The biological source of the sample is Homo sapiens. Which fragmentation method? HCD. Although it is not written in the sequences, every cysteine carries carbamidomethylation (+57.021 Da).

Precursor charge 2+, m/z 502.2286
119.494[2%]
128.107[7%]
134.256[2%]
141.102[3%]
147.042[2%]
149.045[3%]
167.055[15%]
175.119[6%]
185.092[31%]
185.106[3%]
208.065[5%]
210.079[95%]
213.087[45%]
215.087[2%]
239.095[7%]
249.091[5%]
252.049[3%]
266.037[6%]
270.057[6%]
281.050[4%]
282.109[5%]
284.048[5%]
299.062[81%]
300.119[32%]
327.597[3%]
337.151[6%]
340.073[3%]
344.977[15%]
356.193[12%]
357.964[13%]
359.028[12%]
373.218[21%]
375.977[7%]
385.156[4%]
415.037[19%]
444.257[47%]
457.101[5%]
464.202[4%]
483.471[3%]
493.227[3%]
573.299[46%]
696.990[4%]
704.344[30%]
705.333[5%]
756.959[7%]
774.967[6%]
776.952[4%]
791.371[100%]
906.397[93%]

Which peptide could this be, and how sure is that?
PDSMEAPTR
How sure: high

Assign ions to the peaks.
175.119 y1
373.218 y3
444.257 y4
573.299 y5
704.344 y6
791.371 y7
906.397 y8
213.087 b2
300.119 b3
356.193 y3-NH3
282.109 b3-H2O
185.092 a2
493.227 prec-H2O 2+

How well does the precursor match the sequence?
Computed m/z 502.2293, giving -1.4 ppm error.

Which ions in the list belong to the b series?
b2 and b3.

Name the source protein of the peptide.
WD repeat-containing protein 55 (WDR55, Q9H6Y2), residues 19 to 27.